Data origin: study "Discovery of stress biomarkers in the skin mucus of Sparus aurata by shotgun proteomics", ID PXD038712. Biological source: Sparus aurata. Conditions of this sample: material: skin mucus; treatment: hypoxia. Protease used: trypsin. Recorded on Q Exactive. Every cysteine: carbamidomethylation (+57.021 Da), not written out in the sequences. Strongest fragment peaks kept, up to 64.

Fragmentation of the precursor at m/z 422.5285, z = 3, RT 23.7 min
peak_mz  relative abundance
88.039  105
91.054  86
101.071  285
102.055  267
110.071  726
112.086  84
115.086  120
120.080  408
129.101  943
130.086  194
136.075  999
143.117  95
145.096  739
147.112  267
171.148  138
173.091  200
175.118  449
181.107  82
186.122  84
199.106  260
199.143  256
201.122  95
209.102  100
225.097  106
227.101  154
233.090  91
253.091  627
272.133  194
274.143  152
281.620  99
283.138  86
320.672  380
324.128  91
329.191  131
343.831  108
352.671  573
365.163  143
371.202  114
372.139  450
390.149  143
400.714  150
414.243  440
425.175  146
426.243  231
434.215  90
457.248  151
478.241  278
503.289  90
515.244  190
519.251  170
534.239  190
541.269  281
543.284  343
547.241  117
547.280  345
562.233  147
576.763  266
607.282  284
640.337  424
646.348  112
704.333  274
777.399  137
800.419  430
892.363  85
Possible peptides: {"TAHDHPEGM[+15.9949]VR": "confident, 99%"}
Modifications: oxidation on M9 | Molecular formula: C51H80N18O18S | Calculated mass: 1264.5619 Da | Share of listed intensity explained: 44% | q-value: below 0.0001 | Precursor neutral mass: 1264.564 Da
Ions assigned: 175.118 y1+, 478.241 y4+, 607.282 y5+, 704.333 y6+, 352.671 y6++, 547.241 y9++, 365.163 y9+++, 173.091 b2+, 425.175 b4+, 562.233 b5+, 281.620 b5++, 414.243 y4-CH4SO+, 543.284 y5-CH4SO+, 640.337 y6-CH4SO+, 320.672 y6-CH4SO++, 777.399 y7-CH4SO+, 515.244 y9-CH4SO++, 145.096 a2+, 534.239 a5+, 324.128 int(AHD), 390.149 int(HDH), 88.039 immonium D, 102.055 immonium E, 110.071 immonium H, 112.086 immonium R-NH3